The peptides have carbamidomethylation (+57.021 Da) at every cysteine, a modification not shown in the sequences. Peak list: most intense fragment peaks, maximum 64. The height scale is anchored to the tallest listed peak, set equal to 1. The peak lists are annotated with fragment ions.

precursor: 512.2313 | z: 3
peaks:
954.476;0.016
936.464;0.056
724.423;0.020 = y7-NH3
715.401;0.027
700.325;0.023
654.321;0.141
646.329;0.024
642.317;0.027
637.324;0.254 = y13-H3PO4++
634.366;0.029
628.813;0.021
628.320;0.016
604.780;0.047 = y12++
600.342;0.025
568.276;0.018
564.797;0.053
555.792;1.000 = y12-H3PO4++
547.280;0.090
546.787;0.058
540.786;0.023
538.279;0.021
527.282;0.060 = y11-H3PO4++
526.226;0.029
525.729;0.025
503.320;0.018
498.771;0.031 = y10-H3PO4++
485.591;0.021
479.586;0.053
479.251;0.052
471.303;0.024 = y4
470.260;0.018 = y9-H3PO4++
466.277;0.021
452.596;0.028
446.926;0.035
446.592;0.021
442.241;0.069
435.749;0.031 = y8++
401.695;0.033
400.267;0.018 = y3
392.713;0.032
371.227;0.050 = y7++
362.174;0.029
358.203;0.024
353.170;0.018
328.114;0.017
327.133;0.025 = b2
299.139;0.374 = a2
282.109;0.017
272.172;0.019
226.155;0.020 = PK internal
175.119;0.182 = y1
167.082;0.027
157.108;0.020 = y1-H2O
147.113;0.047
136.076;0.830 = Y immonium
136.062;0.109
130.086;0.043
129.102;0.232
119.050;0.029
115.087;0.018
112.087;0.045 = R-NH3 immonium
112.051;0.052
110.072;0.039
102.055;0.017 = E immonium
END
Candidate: YYGGGS(ph)EGGRAPKR
Chance of being right: 99%
Elemental formula: C62H96N21O23P
Precursor mass error: -0.3 ppm
Intensity explained: 63%
Cleavages seen: 6 of 13
Protein: Heterogeneous nuclear ribonucleoprotein L (HNRNPL, P14866)
Protein's organism: Homo sapiens
Order not fixed by the main ion series: G3-S6, G8-R10, P12-K13

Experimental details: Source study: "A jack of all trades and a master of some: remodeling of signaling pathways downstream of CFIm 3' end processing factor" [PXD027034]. The sample originates from Homo sapiens. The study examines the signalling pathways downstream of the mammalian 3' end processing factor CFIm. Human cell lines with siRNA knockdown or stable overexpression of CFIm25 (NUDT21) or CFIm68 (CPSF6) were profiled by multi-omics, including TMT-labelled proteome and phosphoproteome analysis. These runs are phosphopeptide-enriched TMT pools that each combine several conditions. Instrument | Q Exactive HF.